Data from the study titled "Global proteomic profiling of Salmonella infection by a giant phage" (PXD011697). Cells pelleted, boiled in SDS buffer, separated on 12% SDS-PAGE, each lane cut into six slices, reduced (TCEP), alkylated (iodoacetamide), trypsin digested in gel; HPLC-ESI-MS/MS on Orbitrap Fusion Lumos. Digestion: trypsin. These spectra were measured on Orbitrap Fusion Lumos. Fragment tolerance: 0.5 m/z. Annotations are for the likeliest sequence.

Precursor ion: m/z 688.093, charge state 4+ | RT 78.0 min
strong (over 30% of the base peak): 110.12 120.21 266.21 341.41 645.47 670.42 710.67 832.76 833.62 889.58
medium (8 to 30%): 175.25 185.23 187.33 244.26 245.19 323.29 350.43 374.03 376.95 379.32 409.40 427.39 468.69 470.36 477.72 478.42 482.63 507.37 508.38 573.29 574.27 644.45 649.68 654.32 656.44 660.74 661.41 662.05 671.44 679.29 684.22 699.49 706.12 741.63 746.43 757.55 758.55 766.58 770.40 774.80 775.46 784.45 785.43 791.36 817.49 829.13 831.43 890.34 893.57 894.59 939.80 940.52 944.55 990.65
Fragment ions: 110.12 [imm H], 120.21 [imm F], 266.21 [b3], 323.29 [y5++], 379.32 [b4], 409.40 [y3 or y7++], 507.37 [b5], 508.38 [y4], 645.47 [y5], 654.32 [b6], 661.41 [b12-H2O++ or y17+++], 670.42 [b12++], 706.12 [y12++], 741.63 [y13++], 746.43 [y6], 784.45 [b14++], 791.36 [y20+++], 817.49 [y7], 893.57 [b16++ or y23+++]
Matches:
* AGHIQFDKDQQAIDAFFATHVRPH (almost certain)
Bonds covered: 11 of 23; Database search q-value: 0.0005